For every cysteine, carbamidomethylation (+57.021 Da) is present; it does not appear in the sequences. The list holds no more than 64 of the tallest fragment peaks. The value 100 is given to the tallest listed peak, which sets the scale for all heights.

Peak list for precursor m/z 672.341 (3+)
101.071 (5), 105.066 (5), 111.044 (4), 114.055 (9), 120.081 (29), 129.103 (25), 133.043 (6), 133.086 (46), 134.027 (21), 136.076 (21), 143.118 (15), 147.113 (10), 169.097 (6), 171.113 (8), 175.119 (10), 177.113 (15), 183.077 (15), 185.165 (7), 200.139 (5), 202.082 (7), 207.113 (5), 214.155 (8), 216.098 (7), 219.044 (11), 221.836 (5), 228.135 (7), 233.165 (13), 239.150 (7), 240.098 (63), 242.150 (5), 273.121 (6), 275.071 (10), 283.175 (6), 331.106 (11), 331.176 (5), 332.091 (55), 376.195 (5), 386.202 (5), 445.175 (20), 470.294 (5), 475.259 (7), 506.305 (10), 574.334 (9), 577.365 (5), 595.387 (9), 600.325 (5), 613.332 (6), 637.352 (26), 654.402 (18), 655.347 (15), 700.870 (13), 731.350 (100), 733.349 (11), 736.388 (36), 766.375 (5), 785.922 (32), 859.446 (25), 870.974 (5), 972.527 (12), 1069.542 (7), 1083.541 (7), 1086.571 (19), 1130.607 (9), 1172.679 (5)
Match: (carb)-ACGLVASNLNLKPGECLR (confidence 99%)
Bonds covered: 9 of 17
Protein: Galectin-1 (LGALS1, P09382)
Taxon: Homo sapiens
Measured neutral mass: 2014.001 Da
Order taken from the database: A1-C2, G3-L4, S7-L9, P13-L17
Marked peaks:
y1	175.119
y6	731.350
y7	859.446
y8	972.527
y9	1086.571
y12++	700.870
y13++	736.388
y14++	785.922
y16++	870.974
y9-NH3	1069.542
ASN internal	273.121
KPG internal	283.175
ASNL internal	386.202
imm(C(cam))	133.043

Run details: The sample material stems from Homo sapiens. Experimental condition: material: liver tissue; method: LC-MS/MS, Q Exactive HF. Cleavage enzyme: trypsin. Acquired with HCD fragmentation.